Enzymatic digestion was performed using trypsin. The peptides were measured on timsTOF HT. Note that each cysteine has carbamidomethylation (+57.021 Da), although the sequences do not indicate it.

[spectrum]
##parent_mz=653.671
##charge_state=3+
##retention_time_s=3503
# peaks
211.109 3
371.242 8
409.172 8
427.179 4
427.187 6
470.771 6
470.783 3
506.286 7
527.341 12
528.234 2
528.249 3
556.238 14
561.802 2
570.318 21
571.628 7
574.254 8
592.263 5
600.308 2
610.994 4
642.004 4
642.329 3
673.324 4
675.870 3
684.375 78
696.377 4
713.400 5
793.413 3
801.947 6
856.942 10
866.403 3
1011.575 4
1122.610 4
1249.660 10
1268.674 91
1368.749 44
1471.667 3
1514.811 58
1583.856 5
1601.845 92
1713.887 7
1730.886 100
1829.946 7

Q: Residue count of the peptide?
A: Number of residues: 17.

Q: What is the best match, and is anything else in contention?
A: EVESFVEQANIADRPVR
Conf.: 99%

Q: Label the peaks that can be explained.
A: 1730.886 (y15) | 1601.845 (y14) | 1268.674 (y11) | 684.375 (y12++) | 1514.811 (y13) | 570.318 (y10++) | 527.341 (y4) | 856.942 (y15-H2O++) | 371.242 (y3) | 574.254 (b5-H2O) | 1829.946 (y16) | 506.286 (y9++) | 470.771 (y8++) | 713.400 (y6) | 592.263 (b5) | 1122.610 (y10-NH3) | 673.324 (b6-H2O) | 696.377 (y6-NH3) | 427.179 (b4-H2O) | 1011.575 (y9) | 211.109 (b2-H2O) | 561.802 (y10-NH3++)